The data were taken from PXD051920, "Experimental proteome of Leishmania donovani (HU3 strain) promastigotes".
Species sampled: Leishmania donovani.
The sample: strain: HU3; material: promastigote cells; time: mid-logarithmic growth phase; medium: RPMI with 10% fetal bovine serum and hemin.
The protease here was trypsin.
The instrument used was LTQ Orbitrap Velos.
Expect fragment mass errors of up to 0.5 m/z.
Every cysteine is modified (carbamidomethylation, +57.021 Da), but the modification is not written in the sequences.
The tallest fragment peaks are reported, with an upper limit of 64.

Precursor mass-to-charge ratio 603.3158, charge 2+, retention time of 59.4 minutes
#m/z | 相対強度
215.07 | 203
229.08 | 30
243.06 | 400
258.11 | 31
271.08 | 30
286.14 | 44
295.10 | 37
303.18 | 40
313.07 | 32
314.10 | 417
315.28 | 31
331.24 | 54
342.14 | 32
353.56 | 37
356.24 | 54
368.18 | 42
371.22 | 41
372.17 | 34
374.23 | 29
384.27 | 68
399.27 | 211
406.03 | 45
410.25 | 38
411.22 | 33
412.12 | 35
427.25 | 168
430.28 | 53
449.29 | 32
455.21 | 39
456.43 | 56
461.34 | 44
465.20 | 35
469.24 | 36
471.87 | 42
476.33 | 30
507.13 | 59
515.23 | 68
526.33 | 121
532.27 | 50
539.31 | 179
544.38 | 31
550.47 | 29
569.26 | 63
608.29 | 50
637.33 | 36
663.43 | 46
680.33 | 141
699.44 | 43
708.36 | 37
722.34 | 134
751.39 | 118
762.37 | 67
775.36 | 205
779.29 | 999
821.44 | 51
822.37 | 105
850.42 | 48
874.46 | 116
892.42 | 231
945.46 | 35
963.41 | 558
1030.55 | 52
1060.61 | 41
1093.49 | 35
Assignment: IEAIGNTTMQK [very high]
Elemental formula: C50H88N14O18S
Share of listed intensity explained: 59%
Backbone bonds with an ion: 6 of 10
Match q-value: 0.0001
From protein: Calpain-like cysteine peptidase, putative (CGC20_38485, E9BBX4)
Location: 64-74
Taxon: Leishmania donovani
Peak labels:
m/z 507.13: y4
m/z 608.29: y5
m/z 722.34: y6
m/z 779.29: y7
m/z 892.42: y8
m/z 963.41: y9
m/z 243.06: b2
m/z 314.10: b3
m/z 427.25: b4
m/z 699.44: b7
m/z 258.11: y2-17
m/z 762.37: y7-17
m/z 874.46: y8-18
m/z 945.46: y9-18
m/z 215.07: a2
m/z 286.14: a3
m/z 399.27: a4